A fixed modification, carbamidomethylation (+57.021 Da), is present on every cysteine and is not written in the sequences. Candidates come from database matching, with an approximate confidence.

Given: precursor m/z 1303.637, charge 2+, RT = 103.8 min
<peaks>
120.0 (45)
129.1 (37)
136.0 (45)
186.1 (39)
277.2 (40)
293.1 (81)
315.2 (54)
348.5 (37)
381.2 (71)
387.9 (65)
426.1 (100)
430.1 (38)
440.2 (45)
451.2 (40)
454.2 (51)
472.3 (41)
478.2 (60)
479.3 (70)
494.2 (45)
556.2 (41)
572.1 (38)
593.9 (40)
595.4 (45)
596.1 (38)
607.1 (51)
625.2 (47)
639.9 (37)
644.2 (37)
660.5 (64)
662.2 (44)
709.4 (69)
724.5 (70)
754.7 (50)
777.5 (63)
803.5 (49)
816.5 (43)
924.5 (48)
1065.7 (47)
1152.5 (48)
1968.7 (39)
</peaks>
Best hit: YEGQEFSDIAAGVSPAFIETLYAK [90%]
Modified residues: none
Theoretical neutral mass: 2605.2588 Da
Share of listed intensity explained: 28%
Peptide ends: one end was not made by the enzyme
Stretches of unproven order: Y1-E2, G3-Q4, F6-S14, P15-I18, Y22-K24
Labelled peaks: 120.0 is F immonium, 129.1 is y1-H2O, 293.1 is b2, 381.2 is y3, 478.2 is b4, 494.2 is y4, 595.4 is y5, 607.1 is b5, 724.5 is y6, 1152.5 is y10

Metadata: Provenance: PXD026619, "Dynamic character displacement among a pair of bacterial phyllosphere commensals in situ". Organisms in this study: Rhizobium sp. Leaf68 and Sphingomonas sp. Leaf257. Cleaved with trypsin. Mass spectrometer: Orbitrap Fusion. Fragmentation method: HCD. Expect fragment mass errors of up to 0.5 m/z.